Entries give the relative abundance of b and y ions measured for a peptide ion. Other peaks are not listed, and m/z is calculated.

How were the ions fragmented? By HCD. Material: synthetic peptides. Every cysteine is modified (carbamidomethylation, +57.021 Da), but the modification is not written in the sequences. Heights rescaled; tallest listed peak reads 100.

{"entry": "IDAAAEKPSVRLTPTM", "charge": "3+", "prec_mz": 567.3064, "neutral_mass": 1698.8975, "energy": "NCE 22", "masses": [150.058, 229.118, 251.106, 300.155, 348.159, 371.193, 442.230, 501.276, 565.324, 569.814, 571.272, 626.356, 629.845, 665.363, 676.880, 700.882, 718.392, 725.407, 736.401, 775.930, 793.914, 1001.545], "heights": [52, 45, 4, 13, 14, 4, 1, 4, 2, 2, 2, 3, 4, 23, 32, 27, 3, 1, 94, 100, 58, 4], "ann": ["y1", "b2", "y2", "b3", "y3", "b4", "b5", "y9^2", "y10^2", "b11^2", "b6", "b12^2", "y11^2", "y12^2", "b13^2", "y13^2", "y6", "b14^2", "y14^2", "b15^2", "y15^2", "y9"]}

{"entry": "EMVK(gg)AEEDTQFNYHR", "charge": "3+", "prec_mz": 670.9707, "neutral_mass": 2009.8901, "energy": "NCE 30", "masses": [175.119, 261.090, 295.146, 312.178, 368.680, 475.241, 483.233, 540.747, 589.284, 602.297, 605.268, 669.789, 705.308, 736.353, 802.376, 826.377, 864.411, 875.911, 965.459, 1080.486, 1209.528, 1338.571], "heights": [30, 32, 6, 23, 10, 26, 13, 11, 53, 6, 12, 27, 70, 100, 12, 46, 36, 33, 24, 19, 15, 8], "ann": ["y1", "b2", "y4^2", "y2", "y5^2", "y3", "y7^2", "y8^2", "y4", "b4", "y9^2", "y10^2", "y11^2", "y5", "b6", "y12^2", "y6", "y13^2", "y7", "y8", "y9", "y10"]}

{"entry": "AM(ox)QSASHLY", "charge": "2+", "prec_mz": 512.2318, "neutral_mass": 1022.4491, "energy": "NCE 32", "masses": [182.081, 219.080, 295.165, 347.138, 365.153, 432.224, 434.170, 476.713, 519.256, 590.293, 592.240, 677.325, 729.298, 805.384, 842.383, 952.419], "heights": [72, 99, 34, 17, 35, 55, 7, 25, 37, 46, 6, 100, 7, 76, 10, 6], "ann": ["y1", "b2", "y2", "b3", "b7^2", "y3", "b4", "y8^2", "y4", "y5", "b6", "y6", "b7", "y7", "b8", "y8"]}

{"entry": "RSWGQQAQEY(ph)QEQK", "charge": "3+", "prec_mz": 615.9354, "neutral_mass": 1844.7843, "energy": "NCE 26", "masses": [147.113, 275.171, 308.154, 372.183, 407.701, 430.220, 452.676, 487.241, 516.705, 532.273, 536.252, 552.224, 616.253, 743.358, 775.302, 814.395, 904.345, 942.454, 1032.403, 1103.441], "heights": [8, 3, 18, 35, 26, 16, 4, 5, 17, 5, 6, 12, 100, 39, 33, 25, 46, 6, 10, 21], "ann": ["y1", "y2", "b5^2", "b6^2", "b7^2", "b3", "y6^2", "b4", "y7^2", "y4", "b9^2", "y8^2", "y9^2", "b6", "y5", "b7", "y6", "b8", "y7", "y8"]}

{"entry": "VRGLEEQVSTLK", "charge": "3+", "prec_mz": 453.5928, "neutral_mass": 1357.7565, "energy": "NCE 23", "masses": [147.113, 256.177, 260.197, 274.176, 278.166, 338.205, 342.687, 361.245, 406.717, 426.282, 448.277, 456.251, 547.345, 555.325, 675.404, 684.367, 804.446, 812.426], "heights": [13, 5, 8, 9, 16, 7, 27, 10, 34, 39, 100, 11, 100, 60, 35, 41, 11, 45], "ann": ["y1", "b2", "y2", "y5^2", "b5^2", "y6^2", "b6^2", "y3", "b7^2", "b4", "y4", "b8^2", "y5", "b5", "y6", "b6", "y7", "b7"]}

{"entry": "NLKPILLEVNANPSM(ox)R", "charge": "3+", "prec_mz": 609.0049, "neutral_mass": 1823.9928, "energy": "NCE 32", "masses": [175.119, 228.134, 253.623, 356.229, 396.771, 403.185, 409.186, 461.292, 506.239, 510.826, 566.366, 603.366, 620.282, 679.450, 691.319, 792.534, 805.362, 904.431, 921.577, 1020.645, 1033.473, 1205.725], "heights": [16, 12, 24, 9, 11, 4, 6, 26, 100, 5, 37, 13, 57, 83, 49, 45, 69, 18, 81, 12, 10, 4], "ann": ["y1", "b2", "y4^2", "b3", "b7^2", "y7^2", "y3", "b8^2", "y4", "b9^2", "b5", "b11^2", "y5", "b6", "y6", "b7", "y7", "y8", "b8", "b9", "y9", "b11"]}

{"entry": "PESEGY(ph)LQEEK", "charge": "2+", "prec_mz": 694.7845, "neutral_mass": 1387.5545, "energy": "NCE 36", "masses": [147.113, 227.103, 276.155, 314.135, 405.198, 443.177, 533.257, 646.341, 743.228, 856.312, 889.370, 946.392, 984.371, 1075.434, 1162.466, 1291.509], "heights": [30, 100, 30, 33, 22, 11, 34, 45, 28, 12, 9, 55, 3, 8, 74, 13], "ann": ["y1", "b2", "y2", "b3", "y3", "b4", "y4", "y5", "b6", "b7", "y6", "y7", "b8", "y8", "y9", "y10"]}

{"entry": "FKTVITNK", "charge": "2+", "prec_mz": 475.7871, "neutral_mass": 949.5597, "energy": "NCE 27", "masses": [147.113, 261.156, 276.171, 362.203, 377.218, 402.253, 475.287, 476.287, 574.356, 589.371, 675.404, 690.419, 803.499], "heights": [4, 8, 36, 16, 6, 19, 17, 28, 17, 2, 100, 1, 5], "ann": ["y1", "y2", "b2", "y3", "b3", "y7^2", "y4", "b4", "y5", "b5", "y6", "b6", "y7"]}